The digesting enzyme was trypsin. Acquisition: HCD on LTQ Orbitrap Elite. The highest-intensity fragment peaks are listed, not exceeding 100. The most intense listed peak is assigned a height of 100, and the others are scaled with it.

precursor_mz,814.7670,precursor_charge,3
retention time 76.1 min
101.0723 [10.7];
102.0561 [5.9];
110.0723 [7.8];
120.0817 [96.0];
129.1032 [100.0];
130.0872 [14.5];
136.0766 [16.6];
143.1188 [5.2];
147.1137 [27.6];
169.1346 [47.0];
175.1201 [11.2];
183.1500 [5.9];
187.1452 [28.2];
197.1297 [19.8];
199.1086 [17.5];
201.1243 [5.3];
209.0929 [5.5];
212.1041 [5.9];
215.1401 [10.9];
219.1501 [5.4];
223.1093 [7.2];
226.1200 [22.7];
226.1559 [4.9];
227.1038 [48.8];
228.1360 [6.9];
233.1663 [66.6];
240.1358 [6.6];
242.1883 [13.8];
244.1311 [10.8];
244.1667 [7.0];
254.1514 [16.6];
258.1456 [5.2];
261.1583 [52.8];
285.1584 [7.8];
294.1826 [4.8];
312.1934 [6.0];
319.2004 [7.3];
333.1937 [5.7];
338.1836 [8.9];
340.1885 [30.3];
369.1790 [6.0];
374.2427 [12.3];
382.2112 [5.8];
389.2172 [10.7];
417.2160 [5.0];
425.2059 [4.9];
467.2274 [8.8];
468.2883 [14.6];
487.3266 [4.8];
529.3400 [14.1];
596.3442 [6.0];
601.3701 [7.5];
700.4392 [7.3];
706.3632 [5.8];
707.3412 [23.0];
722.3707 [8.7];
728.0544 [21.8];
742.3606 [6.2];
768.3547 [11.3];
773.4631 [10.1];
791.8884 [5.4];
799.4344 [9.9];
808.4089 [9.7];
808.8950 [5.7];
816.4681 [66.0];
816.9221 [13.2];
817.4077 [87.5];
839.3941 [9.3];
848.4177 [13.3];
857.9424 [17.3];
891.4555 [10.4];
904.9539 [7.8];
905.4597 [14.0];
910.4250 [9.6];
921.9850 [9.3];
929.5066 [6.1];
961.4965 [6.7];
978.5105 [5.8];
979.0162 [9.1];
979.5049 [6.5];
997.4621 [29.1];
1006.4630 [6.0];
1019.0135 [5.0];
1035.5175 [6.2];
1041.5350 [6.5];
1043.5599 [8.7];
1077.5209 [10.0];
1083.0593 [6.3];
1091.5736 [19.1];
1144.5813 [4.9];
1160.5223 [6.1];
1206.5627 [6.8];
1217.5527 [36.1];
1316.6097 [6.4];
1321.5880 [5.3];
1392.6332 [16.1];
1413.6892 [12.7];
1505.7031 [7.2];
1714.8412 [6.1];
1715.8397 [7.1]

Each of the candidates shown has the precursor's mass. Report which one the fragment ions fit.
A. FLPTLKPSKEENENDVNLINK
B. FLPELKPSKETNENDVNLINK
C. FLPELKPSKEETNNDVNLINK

Candidate C.

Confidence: highly likely, 90%
Fragment matches: 147.1137: y1, 374.2427: y3, 487.3266: y4, 244.1667: y4++, 601.3701: y5, 700.4392: y6, 929.5066: y8, 1043.5599: y9, 1144.5813: y10, 1714.8412: y15, 857.9424: y15++, 921.9850: y16++, 978.5105: y17++, 728.0544: y19+++, 261.1583: b2, 1091.5736: b19++, 129.1032: y1-H2O, 130.0872: y1-NH3, 244.1311: y2-NH3, 1083.0593: b19-NH3++, 233.1663: a2, 340.1885: int LPE, 102.0561: immonium E, 120.0817: immonium F, 979.0162: y17++ 13C, 1715.8397: y15 13C
Looks chimeric with: TIPVGYSAASVDEYR (2+), giving 175.1201: y1, 215.1401: b2, 312.1934: b3, 338.1836: y2, 467.2274: y3, 768.3547: y6, 839.3941: y7, 910.4250: y8, 997.4621: y9, 1160.5223: y10, 1217.5527: y11, 1316.6097: y12